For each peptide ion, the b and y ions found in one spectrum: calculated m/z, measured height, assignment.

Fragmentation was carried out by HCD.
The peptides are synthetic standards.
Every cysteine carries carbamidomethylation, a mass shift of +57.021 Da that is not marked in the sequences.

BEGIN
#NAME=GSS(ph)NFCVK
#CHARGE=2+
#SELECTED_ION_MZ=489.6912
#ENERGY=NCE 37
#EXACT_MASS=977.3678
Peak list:
m/z:147.113 | relInt:100 | annotation:y1
m/z:406.212 | relInt:89 | annotation:y3
m/z:553.280 | relInt:81 | annotation:y4
m/z:246.181 | relInt:57 | annotation:y2
m/z:667.323 | relInt:27 | annotation:y5
m/z:145.061 | relInt:19 | annotation:b2
m/z:834.322 | relInt:3 | annotation:y6
END

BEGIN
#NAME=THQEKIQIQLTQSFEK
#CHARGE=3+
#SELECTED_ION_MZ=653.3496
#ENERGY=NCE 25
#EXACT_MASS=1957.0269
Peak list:
m/z:860.467 | relInt:100 | annotation:y14²⁺
m/z:852.446 | relInt:95 | annotation:y7
m/z:239.114 | relInt:70 | annotation:b2
m/z:739.362 | relInt:40 | annotation:y6
m/z:980.505 | relInt:35 | annotation:y8
m/z:553.801 | relInt:32 | annotation:b9²⁺
m/z:865.453 | relInt:26 | annotation:b7
m/z:489.772 | relInt:19 | annotation:b8²⁺
m/z:610.343 | relInt:19 | annotation:b10²⁺
m/z:796.438 | relInt:19 | annotation:y13²⁺
m/z:433.230 | relInt:9 | annotation:b7²⁺
m/z:490.756 | relInt:9 | annotation:y8²⁺
m/z:1093.589 | relInt:9 | annotation:y9
m/z:147.113 | relInt:7 | annotation:y1
m/z:510.256 | relInt:7 | annotation:y4
m/z:731.917 | relInt:5 | annotation:y12²⁺
END

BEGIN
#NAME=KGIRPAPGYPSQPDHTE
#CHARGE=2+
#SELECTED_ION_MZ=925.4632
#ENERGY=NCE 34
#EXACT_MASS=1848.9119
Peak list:
m/z:598.247 | relInt:100 | annotation:y5
m/z:940.536 | relInt:83 | annotation:b9
m/z:386.167 | relInt:81 | annotation:y3
m/z:1252.680 | relInt:70 | annotation:b12
m/z:455.309 | relInt:57 | annotation:b4
m/z:801.413 | relInt:43 | annotation:b15²⁺
m/z:1464.759 | relInt:36 | annotation:b14
m/z:910.390 | relInt:33 | annotation:y8
m/z:851.937 | relInt:31 | annotation:b16²⁺
m/z:623.399 | relInt:24 | annotation:b6
m/z:1124.621 | relInt:21 | annotation:b11
m/z:626.844 | relInt:18 | annotation:b12²⁺
m/z:732.883 | relInt:15 | annotation:b14²⁺
m/z:861.416 | relInt:15 | annotation:y16²⁺
m/z:777.473 | relInt:14 | annotation:b8
m/z:148.060 | relInt:13 | annotation:y1
m/z:470.772 | relInt:13 | annotation:b9²⁺
m/z:249.108 | relInt:12 | annotation:y2
m/z:501.194 | relInt:9 | annotation:y4
m/z:519.298 | relInt:9 | annotation:b10²⁺
m/z:1037.589 | relInt:9 | annotation:b10
m/z:1227.528 | relInt:9 | annotation:y11
m/z:1395.618 | relInt:9 | annotation:y13
END

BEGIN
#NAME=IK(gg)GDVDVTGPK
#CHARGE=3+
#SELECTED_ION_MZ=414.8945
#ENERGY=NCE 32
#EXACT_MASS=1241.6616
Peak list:
m/z:402.235 | relInt:100 | annotation:y4
m/z:301.187 | relInt:56 | annotation:y3
m/z:616.330 | relInt:47 | annotation:y6
m/z:244.166 | relInt:42 | annotation:y2
m/z:501.303 | relInt:39 | annotation:y5
m/z:528.278 | relInt:26 | annotation:b4
m/z:742.373 | relInt:26 | annotation:b6
m/z:627.346 | relInt:16 | annotation:b5
m/z:356.229 | relInt:11 | annotation:b2
m/z:887.447 | relInt:9 | annotation:y9
m/z:147.113 | relInt:8 | annotation:y1
m/z:715.398 | relInt:6 | annotation:y7
m/z:201.621 | relInt:3 | annotation:y4²⁺
m/z:264.642 | relInt:3 | annotation:b4²⁺
m/z:413.251 | relInt:3 | annotation:b3
END

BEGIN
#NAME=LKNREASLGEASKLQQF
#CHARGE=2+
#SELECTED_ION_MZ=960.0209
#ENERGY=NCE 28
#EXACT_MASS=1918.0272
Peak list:
m/z:877.481 | relInt:100 | annotation:b16²⁺
m/z:813.452 | relInt:93 | annotation:b15²⁺
m/z:749.423 | relInt:48 | annotation:b14²⁺
m/z:1497.838 | relInt:26 | annotation:b14
m/z:692.881 | relInt:24 | annotation:b13²⁺
m/z:1384.754 | relInt:24 | annotation:b13
m/z:912.526 | relInt:23 | annotation:b8
m/z:1098.590 | relInt:20 | annotation:b10
m/z:1169.627 | relInt:20 | annotation:b11
m/z:294.145 | relInt:14 | annotation:y2
m/z:750.414 | relInt:13 | annotation:y6
m/z:821.452 | relInt:13 | annotation:y7
m/z:422.203 | relInt:11 | annotation:y3
m/z:799.442 | relInt:11 | annotation:b7
m/z:1007.516 | relInt:11 | annotation:y9
m/z:663.382 | relInt:10 | annotation:y5
m/z:712.410 | relInt:10 | annotation:b6
m/z:1256.659 | relInt:10 | annotation:b12
m/z:535.287 | relInt:8 | annotation:y4
m/z:839.431 | relInt:8 | annotation:y15²⁺
m/z:166.086 | relInt:6 | annotation:y1
m/z:641.373 | relInt:6 | annotation:b5
m/z:903.479 | relInt:6 | annotation:y16²⁺
m/z:969.548 | relInt:6 | annotation:b9
m/z:1625.897 | relInt:6 | annotation:b15
m/z:585.317 | relInt:5 | annotation:b11²⁺
m/z:628.833 | relInt:5 | annotation:b12²⁺
m/z:512.330 | relInt:3 | annotation:b4
m/z:549.799 | relInt:3 | annotation:b10²⁺
m/z:1120.600 | relInt:3 | annotation:y10
m/z:1207.632 | relInt:3 | annotation:y11
m/z:242.186 | relInt:2 | annotation:b2
m/z:782.410 | relInt:2 | annotation:y14²⁺
m/z:1278.669 | relInt:2 | annotation:y12
END

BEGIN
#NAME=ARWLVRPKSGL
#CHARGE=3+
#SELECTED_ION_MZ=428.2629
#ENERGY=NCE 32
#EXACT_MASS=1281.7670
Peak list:
m/z:576.343 | relInt:100 | annotation:b10²⁺
m/z:504.317 | relInt:77 | annotation:b8²⁺
m/z:132.102 | relInt:67 | annotation:y1
m/z:391.743 | relInt:40 | annotation:b6²⁺
m/z:527.309 | relInt:35 | annotation:b4
m/z:189.123 | relInt:30 | annotation:y2
m/z:501.303 | relInt:25 | annotation:y5
m/z:528.322 | relInt:22 | annotation:y9²⁺
m/z:547.833 | relInt:18 | annotation:b9²⁺
m/z:228.146 | relInt:15 | annotation:b2
m/z:414.225 | relInt:12 | annotation:b3
m/z:626.377 | relInt:12 | annotation:b5
m/z:756.473 | relInt:12 | annotation:y7
m/z:657.404 | relInt:8 | annotation:y6
m/z:251.155 | relInt:5 | annotation:y5²⁺
m/z:276.155 | relInt:5 | annotation:y3
m/z:378.740 | relInt:5 | annotation:y7²⁺
m/z:404.250 | relInt:5 | annotation:y4
m/z:435.282 | relInt:5 | annotation:y8²⁺
m/z:440.269 | relInt:5 | annotation:b7²⁺
m/z:869.557 | relInt:5 | annotation:y8
m/z:782.478 | relInt:2 | annotation:b6
END